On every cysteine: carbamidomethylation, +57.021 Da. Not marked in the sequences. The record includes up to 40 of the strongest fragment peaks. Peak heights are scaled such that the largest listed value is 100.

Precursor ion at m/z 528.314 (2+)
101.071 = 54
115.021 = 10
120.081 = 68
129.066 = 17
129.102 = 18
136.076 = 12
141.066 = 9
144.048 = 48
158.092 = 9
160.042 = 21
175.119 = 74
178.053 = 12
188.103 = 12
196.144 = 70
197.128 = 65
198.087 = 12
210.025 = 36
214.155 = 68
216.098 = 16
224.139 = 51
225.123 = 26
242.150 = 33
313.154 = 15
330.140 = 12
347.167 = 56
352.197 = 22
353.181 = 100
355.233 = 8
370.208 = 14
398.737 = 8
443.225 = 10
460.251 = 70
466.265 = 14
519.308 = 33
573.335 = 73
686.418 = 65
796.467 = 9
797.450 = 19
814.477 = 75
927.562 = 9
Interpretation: QLQLLIGDR (0.99)
Modified residues: none
Molecular formula: C46H82N14O14
Monoisotopic mass: 1054.6135 Da
Intensity explained: 68%
Cleavages seen: 7 of 8
Peaks accounted for: 101.071 = a1, 158.092 = y1-NH3, 175.119 = y1, 214.155 = a2, 224.139 = b2-H2O, 225.123 = b2-NH3, 242.150 = b2, 330.140 = y3-NH3, 347.167 = y3, 352.197 = b3-H2O, 353.181 = b3-NH3, 355.233 = int. LQL, 370.208 = b3, 398.737 = y7-H2O^2+, 443.225 = y4-NH3, 460.251 = y4, 466.265 = b4-NH3, 519.308 = precursor-H2O^2+, 573.335 = y5, 686.418 = y6, 796.467 = y7-H2O, 797.450 = y7-NH3, 814.477 = y7, 927.562 = y8

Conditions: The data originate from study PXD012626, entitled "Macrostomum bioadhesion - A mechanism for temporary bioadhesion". organism=Macrostomum lignano. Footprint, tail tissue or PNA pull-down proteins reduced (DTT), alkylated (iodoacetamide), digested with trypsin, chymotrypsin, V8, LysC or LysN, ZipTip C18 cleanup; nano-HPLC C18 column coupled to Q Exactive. Sample conditions: strain: DV1; material: adhesive footprints. Protease: trypsin. The instrument in this experiment was Q Exactive; ions were fragmented by HCD.